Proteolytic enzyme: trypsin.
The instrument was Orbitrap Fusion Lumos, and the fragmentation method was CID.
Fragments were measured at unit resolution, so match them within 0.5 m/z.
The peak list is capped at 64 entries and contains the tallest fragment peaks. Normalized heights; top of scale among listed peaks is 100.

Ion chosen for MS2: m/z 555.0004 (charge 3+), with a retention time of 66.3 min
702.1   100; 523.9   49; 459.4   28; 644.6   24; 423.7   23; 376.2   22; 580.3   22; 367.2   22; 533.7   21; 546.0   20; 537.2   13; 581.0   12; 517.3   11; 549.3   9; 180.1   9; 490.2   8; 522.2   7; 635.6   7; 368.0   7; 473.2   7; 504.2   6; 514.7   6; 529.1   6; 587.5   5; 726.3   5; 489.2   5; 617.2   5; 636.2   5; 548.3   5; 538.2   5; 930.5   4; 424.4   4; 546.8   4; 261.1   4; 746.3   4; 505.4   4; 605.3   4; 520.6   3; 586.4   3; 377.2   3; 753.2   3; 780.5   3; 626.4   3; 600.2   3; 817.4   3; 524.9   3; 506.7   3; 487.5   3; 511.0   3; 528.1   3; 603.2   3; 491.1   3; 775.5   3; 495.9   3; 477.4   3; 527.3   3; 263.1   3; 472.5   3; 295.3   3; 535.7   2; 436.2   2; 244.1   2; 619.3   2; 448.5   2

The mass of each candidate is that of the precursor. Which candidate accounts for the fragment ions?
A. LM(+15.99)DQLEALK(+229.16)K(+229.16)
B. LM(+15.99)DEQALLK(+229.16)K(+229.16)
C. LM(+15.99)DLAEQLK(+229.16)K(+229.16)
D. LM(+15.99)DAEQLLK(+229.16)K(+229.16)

The answer is A.

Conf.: very high
Peak assignments:
  261.1 b2
  367.2 y2(2+)
  376.2 y1 or b3
  423.7 y3(2+)
  459.4 y4(2+)
  504.2 b4
  517.3 y9(3+)
  523.9 y5(2+)
  549.3 p-H2O(3+)
  580.3 y6(2+)
  617.2 b5
  644.6 b9(2+) or y7(2+)
  702.1 y8(2+)
  746.3 b6
  775.5 y9(2+)
  817.4 b7
  930.5 b8